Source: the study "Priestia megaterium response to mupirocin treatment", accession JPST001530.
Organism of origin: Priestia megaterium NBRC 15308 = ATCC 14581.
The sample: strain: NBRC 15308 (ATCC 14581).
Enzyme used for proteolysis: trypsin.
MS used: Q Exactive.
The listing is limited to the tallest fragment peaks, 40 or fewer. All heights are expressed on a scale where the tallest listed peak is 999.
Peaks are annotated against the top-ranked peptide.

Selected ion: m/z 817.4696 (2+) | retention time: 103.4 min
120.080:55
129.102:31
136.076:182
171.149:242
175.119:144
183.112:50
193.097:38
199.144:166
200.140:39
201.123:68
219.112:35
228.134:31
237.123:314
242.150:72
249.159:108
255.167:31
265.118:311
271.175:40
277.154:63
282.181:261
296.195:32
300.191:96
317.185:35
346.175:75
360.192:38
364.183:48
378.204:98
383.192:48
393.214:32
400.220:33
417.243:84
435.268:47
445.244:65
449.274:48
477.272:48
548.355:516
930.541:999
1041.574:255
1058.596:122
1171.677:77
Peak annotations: 175.12 [y1], 435.27 [y3], 548.36 [y4], 417.24 [y7^2], 930.54 [y8], 1058.60 [y9], 1171.68 [y10], 199.14 [b2], 300.19 [b3], 271.18 [y2-17], 1041.57 [y9-17], 282.18 [b3-18], 445.24 [b4-18], 171.15 [a2], 183.11 [internal VT-18], 201.12 [internal VT], 237.12 [internal TY-28], 242.15 [internal LQ], 249.16 [internal YL-28], 265.12 [internal TY], 277.15 [internal YL], 346.18 [internal VTY-18], 360.19 [internal TYL-18], 364.18 [internal VTY], 378.20 [internal TYL], 383.19 [internal PLGD], 477.27 [internal VTYL], 120.08 [Imm-F], 136.08 [Imm-Y]
Top hit: VVTYLQPLGDLFLR
P(correct): 0.99
Modified residues: none
Molecular formula: C78H124N18O20
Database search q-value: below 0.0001